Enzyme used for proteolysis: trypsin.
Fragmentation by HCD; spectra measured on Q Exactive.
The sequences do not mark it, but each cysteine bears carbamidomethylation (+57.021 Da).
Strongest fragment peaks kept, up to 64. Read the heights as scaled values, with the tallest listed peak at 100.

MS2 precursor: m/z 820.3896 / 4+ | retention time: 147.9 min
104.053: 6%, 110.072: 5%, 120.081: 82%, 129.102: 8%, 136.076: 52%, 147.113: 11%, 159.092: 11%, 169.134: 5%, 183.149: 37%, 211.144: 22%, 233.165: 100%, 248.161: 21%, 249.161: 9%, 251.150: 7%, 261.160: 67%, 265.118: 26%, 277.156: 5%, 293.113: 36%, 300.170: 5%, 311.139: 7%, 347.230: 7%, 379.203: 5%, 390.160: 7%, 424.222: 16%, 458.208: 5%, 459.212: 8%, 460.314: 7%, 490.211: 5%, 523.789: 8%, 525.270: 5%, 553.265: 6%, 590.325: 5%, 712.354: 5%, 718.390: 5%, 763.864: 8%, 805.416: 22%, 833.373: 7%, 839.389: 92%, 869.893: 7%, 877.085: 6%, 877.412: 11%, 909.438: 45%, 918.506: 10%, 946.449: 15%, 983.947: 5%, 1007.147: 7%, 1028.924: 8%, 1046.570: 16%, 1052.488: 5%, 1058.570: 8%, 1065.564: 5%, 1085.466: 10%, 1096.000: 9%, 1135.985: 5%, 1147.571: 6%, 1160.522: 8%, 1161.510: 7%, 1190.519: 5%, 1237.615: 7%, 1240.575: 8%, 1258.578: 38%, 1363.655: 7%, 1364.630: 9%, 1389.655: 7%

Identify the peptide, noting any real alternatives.
FLYEPLPVESHLDHCMHDHFNAEIVTK
ID confidence: 99%

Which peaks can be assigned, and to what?
104.053 is Imm-M | 110.072 is Imm-H | 120.081 is Imm-F | 129.102 is y1-H2O | 136.076 is Imm-Y | 147.113 is y1 | 183.149 is internal PL-CO | 211.144 is internal PL | 233.165 is a2 | 248.161 is y2 | 249.161 is internal LY-CO | 251.150 is internal HL | 261.160 is b2 | 265.118 is internal YE-CO | 277.156 is internal LY | 293.113 is internal YE | 347.230 is y3 | 379.203 is y7-NH3++ | 424.222 is b3 | 460.314 is y4 | 525.270 is a4 | 553.265 is b4 | 712.354 is y12-H2O++ | 839.389 is y21+++ | 869.893 is y14++ | 877.085 is y22+++ | 877.412 is y22+++ 13C | 909.438 is y23+++ | 983.947 is y16++ | 1052.488 is y17++ | 1058.570 is y9 | 1096.000 is y18++ | 1160.522 is y19++ | 1258.578 is y21++ | 1363.655 is y23++

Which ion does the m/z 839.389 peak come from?
The peak at m/z 839.389 is y21+++: the last 21 residues (PVESHLDHCMHDHFNAEIVTK), charge 3+.

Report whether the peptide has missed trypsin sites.
None.